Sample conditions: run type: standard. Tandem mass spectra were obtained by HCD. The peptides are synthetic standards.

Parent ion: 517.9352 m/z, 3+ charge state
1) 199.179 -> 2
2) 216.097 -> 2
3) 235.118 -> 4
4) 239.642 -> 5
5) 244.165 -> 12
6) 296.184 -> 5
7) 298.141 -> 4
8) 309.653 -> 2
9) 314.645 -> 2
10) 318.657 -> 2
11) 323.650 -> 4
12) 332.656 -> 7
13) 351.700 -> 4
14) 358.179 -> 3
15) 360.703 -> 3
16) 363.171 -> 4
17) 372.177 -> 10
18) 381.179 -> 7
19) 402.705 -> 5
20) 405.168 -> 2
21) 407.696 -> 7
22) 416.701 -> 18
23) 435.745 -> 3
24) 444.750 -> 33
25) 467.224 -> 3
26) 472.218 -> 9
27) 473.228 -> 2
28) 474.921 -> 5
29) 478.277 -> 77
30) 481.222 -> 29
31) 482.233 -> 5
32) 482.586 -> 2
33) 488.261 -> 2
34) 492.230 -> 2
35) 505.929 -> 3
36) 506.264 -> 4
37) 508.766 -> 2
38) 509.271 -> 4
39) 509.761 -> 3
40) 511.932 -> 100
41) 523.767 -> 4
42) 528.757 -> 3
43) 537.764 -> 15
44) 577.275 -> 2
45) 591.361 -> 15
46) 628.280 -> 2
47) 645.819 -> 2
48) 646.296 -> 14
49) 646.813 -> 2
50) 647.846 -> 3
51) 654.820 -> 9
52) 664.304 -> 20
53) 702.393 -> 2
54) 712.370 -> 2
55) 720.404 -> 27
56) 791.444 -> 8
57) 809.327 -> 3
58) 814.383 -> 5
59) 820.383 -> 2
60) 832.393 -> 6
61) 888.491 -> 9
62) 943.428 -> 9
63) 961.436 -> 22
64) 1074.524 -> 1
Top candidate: EQRYSPAEIPHPK - confident
Formula: C69H106N20O21
Calculated monoisotopic mass: 1550.7841 Da
Explained intensity: 89%
Backbone bonds with an ion: 9 of 12
Observed mass: 1550.784 Da
Peak assignments:
mz,ion
235.118,int. PH
239.642,y4++
244.165,y2
296.184,y5++
298.141,int. PAE
323.650,b5-H2O++
332.656,b5++
351.700,y6-H2O++
360.703,y6++
372.177,b6-H2O++
381.179,b6++
407.696,b7-H2O++
416.701,b7++
435.745,y8-H2O++
444.750,y8++
472.218,b8-H2O++
474.921,y12+++
478.277,y4
481.222,b8++
488.261,y9++
511.932,p-H2O+++
528.757,b9-H2O++
537.764,b9++
577.275,b4
591.361,y5
645.819,b11-H2O++
646.296,b5-H2O
647.846,y11++
654.820,b11++
664.304,b5
702.393,y6-H2O
720.404,y6
791.444,y7
814.383,b7-H2O
832.393,b7
888.491,y8
943.428,b8-H2O
961.436,b8
1074.524,b9